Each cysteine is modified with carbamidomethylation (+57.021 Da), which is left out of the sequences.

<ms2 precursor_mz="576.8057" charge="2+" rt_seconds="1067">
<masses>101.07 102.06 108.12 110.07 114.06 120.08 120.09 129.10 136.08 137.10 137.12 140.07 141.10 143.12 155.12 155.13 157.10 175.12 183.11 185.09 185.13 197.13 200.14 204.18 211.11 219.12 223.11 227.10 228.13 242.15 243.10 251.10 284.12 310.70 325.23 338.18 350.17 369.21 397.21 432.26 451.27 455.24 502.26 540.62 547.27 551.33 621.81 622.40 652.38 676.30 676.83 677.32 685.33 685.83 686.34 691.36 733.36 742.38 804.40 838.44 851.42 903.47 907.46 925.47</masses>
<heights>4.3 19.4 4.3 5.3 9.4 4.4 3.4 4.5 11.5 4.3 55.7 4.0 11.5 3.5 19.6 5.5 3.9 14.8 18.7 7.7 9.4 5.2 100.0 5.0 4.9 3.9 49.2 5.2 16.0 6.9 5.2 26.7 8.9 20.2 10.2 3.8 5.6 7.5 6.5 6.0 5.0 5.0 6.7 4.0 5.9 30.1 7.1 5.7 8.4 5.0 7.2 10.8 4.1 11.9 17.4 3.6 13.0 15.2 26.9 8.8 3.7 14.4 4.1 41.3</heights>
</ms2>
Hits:
1. NISGETPEGIK(+8): 0.99
Calculated monoisotopic mass: 1151.5914 Da
Precursor mass error: +4.8 ppm
Source protein: HMG box transcription factor BBX (BBX, Q8WY36)
Position in protein: 563-573
Protein's organism: Homo sapiens
Order not fixed by the main ion series: N1-I2, G4-E5, P7-E8, G9-I10
Annotated peaks: 155.13: y1, 325.23: y3, 551.33: y5, 652.38: y6, 838.44: y8, 925.47: y9, 228.13: b2, 137.12: y1-H2O, 907.46: y9-H2O, 211.11: b2-NH3, 200.14: a2, 284.12: int PEG, 397.21: int PEGI, 102.06: imm E

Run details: Origin (species): Homo sapiens. Conditions of this sample: strain: HEK293T; material: nuclear extract pull-down; extract: mononucleosome pull-down, in-gel digest; bait: H2AK119ub1 mononucleosome and unmodified H2A mononucleosome mixed. Proteins were cut into peptides with trypsin. Fragment spectra were generated by HCD and measured on Q Exactive.